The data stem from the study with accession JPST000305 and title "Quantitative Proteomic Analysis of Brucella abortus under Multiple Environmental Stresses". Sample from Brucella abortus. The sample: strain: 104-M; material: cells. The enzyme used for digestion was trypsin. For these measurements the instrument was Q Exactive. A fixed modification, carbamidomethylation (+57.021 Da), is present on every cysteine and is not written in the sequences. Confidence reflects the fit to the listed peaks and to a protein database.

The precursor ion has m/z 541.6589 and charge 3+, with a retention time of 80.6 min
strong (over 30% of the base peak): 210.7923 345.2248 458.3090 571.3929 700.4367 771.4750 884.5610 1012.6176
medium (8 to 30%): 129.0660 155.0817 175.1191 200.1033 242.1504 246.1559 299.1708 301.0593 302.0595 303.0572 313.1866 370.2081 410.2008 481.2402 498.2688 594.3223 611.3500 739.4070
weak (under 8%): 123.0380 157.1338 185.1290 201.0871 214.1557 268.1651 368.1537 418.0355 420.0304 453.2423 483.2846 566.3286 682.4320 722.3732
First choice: GAALNAIQIAELLVAR [99%]
PTMs: none
Calculated mass: 1621.9515 Da
Precursor mass error: +2.0 ppm
Source protein: Aspartate-semialdehyde dehydrogenase (asd, Q579A8)
Fragment matches: b2 129.0660; int AL-CO 157.1338; y1 175.1191; int AL 185.1290; b3 200.1033; int AE 201.0871; int IQ-CO 214.1557; int IQ 242.1504; y2 246.1559; int ALN 299.1708; b4 313.1866; y3 345.2248; int AALN 370.2081; b5-NH3 410.2008; y4 458.3090; b6-NH3 481.2402; b6 498.2688; y5 571.3929; b7-NH3 594.3223; b7 611.3500; y6-H2O 682.4320; y6 700.4367; b8 739.4070; y7 771.4750; y8 884.5610; y9 1012.6176